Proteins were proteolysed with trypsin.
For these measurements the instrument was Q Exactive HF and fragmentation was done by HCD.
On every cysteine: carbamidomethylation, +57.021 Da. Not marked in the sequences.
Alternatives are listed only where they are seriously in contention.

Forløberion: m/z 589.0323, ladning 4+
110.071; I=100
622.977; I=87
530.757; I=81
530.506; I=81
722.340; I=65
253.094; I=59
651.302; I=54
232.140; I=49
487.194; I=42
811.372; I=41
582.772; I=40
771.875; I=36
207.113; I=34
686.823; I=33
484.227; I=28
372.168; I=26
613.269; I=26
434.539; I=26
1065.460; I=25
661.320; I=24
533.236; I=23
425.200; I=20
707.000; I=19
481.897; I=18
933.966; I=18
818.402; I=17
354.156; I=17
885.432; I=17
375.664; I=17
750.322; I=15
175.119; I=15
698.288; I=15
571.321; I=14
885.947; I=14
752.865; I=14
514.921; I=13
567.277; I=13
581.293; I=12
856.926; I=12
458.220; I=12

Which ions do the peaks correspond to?
mz,ion
175.119,y1
232.140,y2
484.227,y4
613.269,y5
750.322,y6
375.664,y6(2+)
425.200,y7(2+)
1065.460,y9
533.236,y9(2+)
582.772,y10(2+)
651.302,y11(2+)
434.539,y11(3+)
686.823,y12(2+)
458.220,y12(3+)
722.340,y13(2+)
481.897,y13(3+)
771.875,y14(2+)
514.921,y14(3+)
856.926,y16(2+)
885.432,y17(2+)
933.966,y18(2+)
622.977,y18(3+)
661.320,y19(3+)
707.000,y20(3+)
530.506,y20(4+)
567.277,y21(4+)
372.168,b3
487.194,b4
698.288,b7
811.372,b8
752.865,b15(2+)
354.156,b3-H2O
207.113,a2
253.094,internal-HD
110.071,imm. H
530.757,y20(4+)+i

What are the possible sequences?
  SFHDPGGLVAAHVSEVHEHDGR	99%